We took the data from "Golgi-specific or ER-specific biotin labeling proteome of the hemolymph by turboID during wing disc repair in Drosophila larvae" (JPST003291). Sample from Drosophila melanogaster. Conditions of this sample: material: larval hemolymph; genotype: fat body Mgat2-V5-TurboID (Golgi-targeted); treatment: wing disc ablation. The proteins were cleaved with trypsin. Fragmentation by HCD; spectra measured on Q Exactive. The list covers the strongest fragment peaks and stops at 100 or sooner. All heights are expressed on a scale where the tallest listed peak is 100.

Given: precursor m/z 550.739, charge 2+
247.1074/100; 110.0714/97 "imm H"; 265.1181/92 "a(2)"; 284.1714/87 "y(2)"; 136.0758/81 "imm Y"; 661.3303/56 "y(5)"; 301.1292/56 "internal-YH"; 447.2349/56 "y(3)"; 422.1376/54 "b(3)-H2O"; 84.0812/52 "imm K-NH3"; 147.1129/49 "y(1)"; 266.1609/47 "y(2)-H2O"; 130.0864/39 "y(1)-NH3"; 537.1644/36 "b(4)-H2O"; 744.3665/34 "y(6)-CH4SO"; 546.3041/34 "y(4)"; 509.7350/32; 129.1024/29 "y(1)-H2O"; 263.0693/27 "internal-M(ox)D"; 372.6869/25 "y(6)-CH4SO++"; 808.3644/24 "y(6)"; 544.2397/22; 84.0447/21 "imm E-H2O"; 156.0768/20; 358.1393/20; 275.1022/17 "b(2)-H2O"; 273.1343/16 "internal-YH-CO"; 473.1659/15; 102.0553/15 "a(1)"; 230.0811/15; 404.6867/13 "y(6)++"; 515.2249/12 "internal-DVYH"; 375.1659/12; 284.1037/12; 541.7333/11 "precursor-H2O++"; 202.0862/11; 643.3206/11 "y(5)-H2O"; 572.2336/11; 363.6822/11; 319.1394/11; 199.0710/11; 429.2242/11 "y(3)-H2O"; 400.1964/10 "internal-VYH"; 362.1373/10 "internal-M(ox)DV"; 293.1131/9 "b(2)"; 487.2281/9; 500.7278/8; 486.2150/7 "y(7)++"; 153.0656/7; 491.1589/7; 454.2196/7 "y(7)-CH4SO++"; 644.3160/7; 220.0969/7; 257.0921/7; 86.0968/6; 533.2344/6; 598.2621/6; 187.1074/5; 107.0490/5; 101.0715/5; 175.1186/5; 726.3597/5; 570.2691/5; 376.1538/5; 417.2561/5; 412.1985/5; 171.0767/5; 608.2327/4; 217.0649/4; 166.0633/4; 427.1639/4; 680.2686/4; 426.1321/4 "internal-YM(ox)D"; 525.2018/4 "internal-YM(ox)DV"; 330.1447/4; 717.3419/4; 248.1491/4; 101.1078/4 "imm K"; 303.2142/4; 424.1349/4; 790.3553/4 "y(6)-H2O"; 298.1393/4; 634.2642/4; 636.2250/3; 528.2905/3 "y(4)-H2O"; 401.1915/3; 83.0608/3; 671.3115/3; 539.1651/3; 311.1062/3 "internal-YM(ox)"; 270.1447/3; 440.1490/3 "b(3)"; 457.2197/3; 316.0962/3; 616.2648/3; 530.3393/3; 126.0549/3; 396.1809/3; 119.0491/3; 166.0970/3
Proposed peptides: {"EYM(ox)DVYHK": "confident"}
PTMs: oxidation on M3; Formula: C49H69N11O16S; Intensity explained: 70%; Bonds covered: 7 of 7; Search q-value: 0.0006; Protein match: Larval serum protein 1 alpha chain (Lsp1alpha, P11995); Taxon: Drosophila melanogaster